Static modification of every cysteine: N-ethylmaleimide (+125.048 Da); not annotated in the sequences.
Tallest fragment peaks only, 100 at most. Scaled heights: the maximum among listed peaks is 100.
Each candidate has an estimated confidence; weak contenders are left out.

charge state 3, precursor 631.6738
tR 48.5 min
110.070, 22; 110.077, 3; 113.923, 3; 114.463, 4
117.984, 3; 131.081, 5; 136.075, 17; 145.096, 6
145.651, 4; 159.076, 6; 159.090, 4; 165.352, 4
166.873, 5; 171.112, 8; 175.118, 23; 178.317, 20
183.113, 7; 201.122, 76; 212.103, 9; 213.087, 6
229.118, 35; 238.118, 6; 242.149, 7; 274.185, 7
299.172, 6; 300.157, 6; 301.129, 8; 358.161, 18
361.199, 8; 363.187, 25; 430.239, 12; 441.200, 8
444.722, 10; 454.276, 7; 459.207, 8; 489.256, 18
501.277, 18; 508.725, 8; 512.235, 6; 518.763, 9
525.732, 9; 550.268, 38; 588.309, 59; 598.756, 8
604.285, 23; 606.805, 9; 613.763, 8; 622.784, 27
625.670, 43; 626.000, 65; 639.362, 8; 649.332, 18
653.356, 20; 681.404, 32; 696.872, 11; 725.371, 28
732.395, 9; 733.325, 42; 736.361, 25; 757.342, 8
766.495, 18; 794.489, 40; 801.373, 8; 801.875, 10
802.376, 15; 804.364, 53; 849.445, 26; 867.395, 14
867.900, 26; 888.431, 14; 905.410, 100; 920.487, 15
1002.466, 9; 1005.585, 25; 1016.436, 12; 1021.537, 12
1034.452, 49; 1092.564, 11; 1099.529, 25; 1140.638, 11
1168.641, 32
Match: RPSLLNLPNYHSAPSAR
Match confidence: 99%
Competing matches: nothing close
PTMs: none
Monoisotopic mass: 1892.0017 Da
Bond coverage: 10 of 16
Protein's organism: Rhodotorula toruloides
Precursor neutral mass: 1892.000 Da
Assignments:
m/z 110.070: Imm-H
m/z 131.081: SA-28 internal
m/z 136.075: Imm-Y
m/z 159.076: SA internal
m/z 175.118: y1
m/z 183.113: SL-18 internal
m/z 201.122: SL internal
m/z 212.103: PN internal
m/z 301.129: YH internal
m/z 363.187: y7^2+
m/z 430.239: y4
m/z 444.722: y8^2+
m/z 454.276: b4
m/z 501.277: y5
m/z 550.268: y10^2+
m/z 588.309: y6
m/z 606.805: y11^2+
m/z 625.670: precursor-18^3+
m/z 626.000: precursor-17^3+
m/z 653.356: b11^2+
m/z 681.404: b6
m/z 696.872: b12^2+
m/z 725.371: y7
m/z 732.395: b13^2+
m/z 766.495: a7
m/z 794.489: b7
m/z 888.431: y8
m/z 1002.466: y9
m/z 1005.585: b9
m/z 1099.529: y10
m/z 1168.641: b10

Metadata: Organisms in this study: Yarrowia lipolytica and Rhodotorula toruloides. The sample: strain: IFO0880; material: cells; method: label-free data-dependent acquisition, Orbitrap Fusion Lumos. Protease: trypsin. MS2 fragmentation method: HCD.